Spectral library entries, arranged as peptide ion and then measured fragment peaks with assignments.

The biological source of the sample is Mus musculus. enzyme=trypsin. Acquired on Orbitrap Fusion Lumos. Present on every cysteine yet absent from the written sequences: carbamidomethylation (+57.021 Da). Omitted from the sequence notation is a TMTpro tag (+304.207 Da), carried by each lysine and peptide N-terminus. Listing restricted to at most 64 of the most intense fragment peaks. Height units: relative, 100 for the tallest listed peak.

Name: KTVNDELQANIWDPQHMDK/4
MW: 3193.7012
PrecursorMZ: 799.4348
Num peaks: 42
101.072 25 imm. Q
110.072 99 imm. H
113.122 12
115.087 22
118.492 12
138.066 13
159.092 33 imm. W
186.089 12 AN internal
226.120 31 PQ internal
230.171 43
248.903 15
269.108 17 HM internal
305.217 24 whole tag
363.180 16 PQH internal
401.243 14
417.729 45 y4^2
451.323 84 y1
473.234 12
530.288 21 y6^2
530.789 27 y6^2 13C
566.348 72 y2
583.863 71 b5^2
608.347 14
631.418 21
634.385 19
648.378 100 b6^2
697.391 78 y3
704.920 82 b7^2
768.952 65 b8^2
769.451 83 b8^2 13C
804.477 44 b9^2
834.455 45 y4
847.483 17
861.495 38 b10^2
861.995 47 b10^2 13C
904.445 29
918.035 18 b11^2
1059.567 28 y6
1060.575 28 y6 13C
1408.831 15 b7
1443.793 20
2583.989 15
Reliability: high

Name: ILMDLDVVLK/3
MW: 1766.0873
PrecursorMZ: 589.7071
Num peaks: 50
104.053 12 imm. M
111.238 1
136.077 2
171.149 3
175.119 3
185.166 6
187.109 6 DV-CO internal
193.795 1
201.125 12 DL-CO internal
215.103 3 DV internal
217.139 2
223.720 1
229.119 14 DL internal
230.171 12
247.077 11 MD internal
282.709 2 y2^2
305.216 10 whole tag
314.171 2 DVV internal
344.148 8 DLD internal
360.159 8 LMD internal
388.290 2
389.232 2
390.305 11 a1
392.262 2
417.300 2
418.300 44 b1
450.319 3
451.322 74 y1
475.189 5 MDLD internal
503.393 2 a2
530.381 4
531.384 58 b2
563.400 3
564.406 78 y2
634.437 2 a3
662.426 29 b3
663.476 28 y3
703.356 2
762.555 3
776.452 5
777.453 100 b4
890.543 5 b5
891.519 2
1004.562 3
1005.564 94 b6
1022.579 4
1023.561 3
1024.566 3
1104.643 4 b7
1159.182 2
Reliability: high

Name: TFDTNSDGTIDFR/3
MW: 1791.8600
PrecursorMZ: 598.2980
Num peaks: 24
110.072 21
112.113 13
120.081 55 imm. F
158.093 9 y1-NH3
175.120 26 y1
225.197 12
230.172 38
232.142 7
305.216 22 whole tag
307.071 8
322.189 100 y2
388.294 9
406.261 37 b1
437.218 16 y3
451.323 18
539.309 10
550.307 17 y4
553.335 37 b2
668.359 72 b3
708.368 36 y6
725.402 10
751.396 18 b4-H2O
769.412 17 b4
823.405 17 y7
Reliability: high

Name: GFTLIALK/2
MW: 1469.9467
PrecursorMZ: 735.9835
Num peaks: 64
101.072 19
110.072 76
120.081 71 imm. F
136.076 50
159.093 18
175.120 28
183.115 11
200.141 11
213.088 13
230.171 71
233.130 20
305.216 47 whole tag
323.227 15
362.239 26 b1
364.208 16
388.288 16
392.251 13
406.265 12
418.301 30
421.230 28
451.323 100 y1
452.219 20
463.776 15
477.773 24
481.320 10
491.319 19
509.308 21 b2
517.372 9
564.408 37 y2
565.372 29
578.804 26
587.823 13
596.334 12
610.359 36 b3
611.351 23
621.830 13
635.443 34 y3
635.821 56
651.439 12
652.362 10
687.441 21
692.361 41
692.872 13
695.451 17 a4
705.429 11 b4-H2O
709.357 13
711.357 22
712.356 22
713.455 14
723.441 45 b4
823.450 13
824.439 21
825.442 37
836.526 23 b5
837.529 37
840.496 13
841.494 28
907.556 16 b6
908.569 38
938.522 19
1021.659 11
1037.591 21
1315.843 20
1316.847 28
Reliability: high

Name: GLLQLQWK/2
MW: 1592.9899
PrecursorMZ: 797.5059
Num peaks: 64
101.071 4 imm. Q
120.081 8
159.092 3 imm. W
173.150 8
230.171 40
233.181 7
242.151 8 LQ internal
248.194 3
305.216 19 whole tag
353.183 3
355.235 5 LLQ internal
362.238 38 b1
370.209 4 QLQ internal
388.286 6
431.234 3
433.286 3
447.328 24 a2
451.322 49 y1
474.325 3
475.322 61 b2
482.282 5
483.282 5
548.301 3
560.413 11 a3
562.350 4
587.409 3
588.407 58 b3
592.319 4
593.317 4
594.310 3
605.433 12
637.401 53 y2
649.382 3
673.418 3
688.475 13 a4
711.367 4
716.465 100 b4
747.448 11 y3-H2O
748.435 17 y3-NH3
765.460 29 y3
785.554 3
801.558 9 a5
803.485 3
829.550 44 b5
835.466 3
840.417 4
846.577 14
878.545 22 y4
929.611 8 a6
957.610 46 b6
958.594 6
989.580 7 y5-NH3
1006.605 11 y5
1099.684 3
1115.688 5
1119.687 9 y6
1143.664 6
1289.797 3
1364.830 6
1420.855 5
1421.857 6
1432.853 9
1437.894 17
1438.891 28
Reliability: high

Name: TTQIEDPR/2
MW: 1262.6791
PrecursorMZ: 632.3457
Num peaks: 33
110.064 1
110.072 5
112.088 2 imm. R-NH3
115.087 2
116.072 2
140.083 3
147.053 1
158.094 4 y1-NH3
175.120 24 y1
178.264 1
210.030 1
230.172 5
237.136 1
254.162 3 y2-H2O
255.147 9 y2-NH3
272.173 100 y2
305.217 3 whole tag
406.267 3 b1
434.267 1
489.297 1 b2-H2O
507.306 2 b2
508.345 2
607.375 2 a3
635.370 6 b3
692.397 1
748.462 2 b4
802.764 1
873.707 1
877.487 2 b5
992.524 8 b6
1102.554 2
1107.598 2
1108.566 3
Reliability: fairly high